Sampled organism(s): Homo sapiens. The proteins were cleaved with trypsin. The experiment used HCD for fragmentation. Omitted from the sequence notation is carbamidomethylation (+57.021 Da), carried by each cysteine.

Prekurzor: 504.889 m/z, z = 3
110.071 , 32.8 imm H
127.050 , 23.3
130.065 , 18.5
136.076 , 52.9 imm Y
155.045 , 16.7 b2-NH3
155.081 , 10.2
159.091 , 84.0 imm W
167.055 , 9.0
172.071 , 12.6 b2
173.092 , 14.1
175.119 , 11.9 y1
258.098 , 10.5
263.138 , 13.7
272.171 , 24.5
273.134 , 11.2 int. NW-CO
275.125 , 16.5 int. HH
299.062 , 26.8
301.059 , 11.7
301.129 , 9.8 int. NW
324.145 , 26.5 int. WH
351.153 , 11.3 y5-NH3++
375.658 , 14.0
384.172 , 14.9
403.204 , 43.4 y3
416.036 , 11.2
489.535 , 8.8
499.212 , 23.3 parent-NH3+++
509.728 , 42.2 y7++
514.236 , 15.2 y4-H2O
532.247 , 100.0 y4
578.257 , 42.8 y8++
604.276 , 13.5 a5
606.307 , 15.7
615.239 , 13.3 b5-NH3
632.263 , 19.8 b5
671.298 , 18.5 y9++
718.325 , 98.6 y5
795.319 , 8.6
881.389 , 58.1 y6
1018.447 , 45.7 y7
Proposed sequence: GNWHHYWENNR, near certain
PTMs: none | Elemental formula: C68H85N23O18 | Calculated monoisotopic mass: 1511.6443 Da | Matched intensity: 78% | Bond coverage: 8 of 10 | From protein: CMP-N-acetylneuraminate-beta-galactosamide-alpha-2,3-sialyltransferase 2 (ST3GAL2, Q16842) | Position in protein: 305-315 | Species: Homo sapiens | Order not fixed by the main ion series: G1-N2